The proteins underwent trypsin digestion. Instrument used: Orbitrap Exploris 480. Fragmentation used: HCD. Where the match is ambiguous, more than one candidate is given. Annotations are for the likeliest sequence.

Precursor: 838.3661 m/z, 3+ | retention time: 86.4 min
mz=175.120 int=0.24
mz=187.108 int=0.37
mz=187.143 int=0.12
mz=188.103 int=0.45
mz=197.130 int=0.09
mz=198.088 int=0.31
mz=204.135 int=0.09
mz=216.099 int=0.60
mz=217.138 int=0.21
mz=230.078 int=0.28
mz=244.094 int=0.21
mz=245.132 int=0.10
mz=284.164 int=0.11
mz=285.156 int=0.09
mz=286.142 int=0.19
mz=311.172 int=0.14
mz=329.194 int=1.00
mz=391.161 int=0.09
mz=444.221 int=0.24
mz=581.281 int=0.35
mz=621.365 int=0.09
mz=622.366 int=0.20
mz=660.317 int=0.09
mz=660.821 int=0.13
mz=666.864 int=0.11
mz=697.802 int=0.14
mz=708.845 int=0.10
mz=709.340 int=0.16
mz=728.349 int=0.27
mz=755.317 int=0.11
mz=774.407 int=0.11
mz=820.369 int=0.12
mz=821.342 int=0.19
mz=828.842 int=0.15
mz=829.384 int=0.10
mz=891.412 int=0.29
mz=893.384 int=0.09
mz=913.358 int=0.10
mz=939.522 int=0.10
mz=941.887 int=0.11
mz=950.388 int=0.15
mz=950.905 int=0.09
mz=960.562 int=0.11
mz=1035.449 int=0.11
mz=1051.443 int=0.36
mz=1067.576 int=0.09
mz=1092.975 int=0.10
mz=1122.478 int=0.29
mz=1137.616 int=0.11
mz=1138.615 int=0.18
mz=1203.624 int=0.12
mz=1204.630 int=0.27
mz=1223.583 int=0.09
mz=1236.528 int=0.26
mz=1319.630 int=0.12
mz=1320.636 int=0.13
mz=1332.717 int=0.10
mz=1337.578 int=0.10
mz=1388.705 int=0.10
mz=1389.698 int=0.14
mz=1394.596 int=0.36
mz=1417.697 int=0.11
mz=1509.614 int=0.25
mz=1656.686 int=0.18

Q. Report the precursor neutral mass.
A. 2512.076 Da, calculated as (m/z − 1.00728) × 3.

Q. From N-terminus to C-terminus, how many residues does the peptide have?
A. Residue count: 22.

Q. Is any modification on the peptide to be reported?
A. Yes, record carbamidomethylation on C15.

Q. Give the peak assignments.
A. 175.120 (y1), 188.103 (a2), 198.088 (b2-H2O), 216.099 (b2), 244.094 (internal-NE), 285.156 (internal-GLN), 286.142 (internal-LDG), 311.172 (b3-H2O), 329.194 (y3), 391.161 (internal-NEF), 444.221 (y4), 581.281 (y5), 697.802 (y12++), 728.349 (b7), 755.317 (y13++), 828.842 (y14++), 891.412 (y7), 893.384 (y15++), 941.887 (y16-NH3++), 950.388 (y16++), 1035.449 (b18++), 1051.443 (y8), 1092.975 (y19++), 1122.478 (y9), 1236.528 (y10), 1337.578 (y11), 1394.596 (y12), 1509.614 (y13), 1656.686 (y14)

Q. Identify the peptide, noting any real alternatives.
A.
1) NTLDGLNEFDGTNAC[+57.0215]YFHDGPR	0.99

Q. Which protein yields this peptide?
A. 1,4-alpha-glucan branching enzyme (A0A8R2GAR6), residues 280 to 301.

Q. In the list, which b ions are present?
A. b2, b7 and b18.